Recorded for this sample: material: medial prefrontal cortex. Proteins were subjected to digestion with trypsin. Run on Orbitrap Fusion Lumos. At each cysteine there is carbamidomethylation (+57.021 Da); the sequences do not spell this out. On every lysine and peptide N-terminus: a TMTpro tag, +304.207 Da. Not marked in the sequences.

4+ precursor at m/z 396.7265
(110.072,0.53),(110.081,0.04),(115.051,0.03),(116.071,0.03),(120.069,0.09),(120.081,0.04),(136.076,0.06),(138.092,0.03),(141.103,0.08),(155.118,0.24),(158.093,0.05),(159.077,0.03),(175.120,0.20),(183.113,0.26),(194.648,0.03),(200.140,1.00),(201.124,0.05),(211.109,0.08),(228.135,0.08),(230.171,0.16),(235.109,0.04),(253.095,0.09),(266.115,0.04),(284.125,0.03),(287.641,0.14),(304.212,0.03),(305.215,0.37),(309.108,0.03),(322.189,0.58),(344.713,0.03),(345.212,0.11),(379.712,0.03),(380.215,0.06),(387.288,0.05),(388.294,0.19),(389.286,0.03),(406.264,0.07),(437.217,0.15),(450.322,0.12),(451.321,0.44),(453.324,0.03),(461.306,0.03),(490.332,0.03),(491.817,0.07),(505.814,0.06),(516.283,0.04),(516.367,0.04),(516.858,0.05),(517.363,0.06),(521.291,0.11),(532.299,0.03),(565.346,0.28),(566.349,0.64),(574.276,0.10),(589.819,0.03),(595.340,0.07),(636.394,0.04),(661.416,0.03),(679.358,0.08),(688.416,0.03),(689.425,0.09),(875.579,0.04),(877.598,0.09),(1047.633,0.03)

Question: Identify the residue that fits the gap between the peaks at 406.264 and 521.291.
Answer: With a residue mass of 115.027, aspartate (D) matches the gap of 115.027.

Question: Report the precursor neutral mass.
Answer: It is 1582.877 Da, since (m/z − 1.00728) × 4 gives that value.

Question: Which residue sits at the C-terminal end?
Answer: Arginine [R].

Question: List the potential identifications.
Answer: TDGKHDFR
Confidence in the match: 99%
Close rivals: none

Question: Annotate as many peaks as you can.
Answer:
y2 322.189
H immonium 110.072
tag ion 305.215
y1 175.120
y3 437.217
y4 2+ 287.641
b2 521.291
y4 574.276
b1 406.264
b4 2+ 505.814
y1-NH3 158.093
F immonium 120.081
y7 2+ 589.819
y6 2+ 532.299

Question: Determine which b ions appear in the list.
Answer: b1, b2 and b4.

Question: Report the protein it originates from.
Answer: Nitric oxide synthase 1 (Nos1, Q9Z0J4), residues 466 to 473; it is shared, with other genes numbering 1.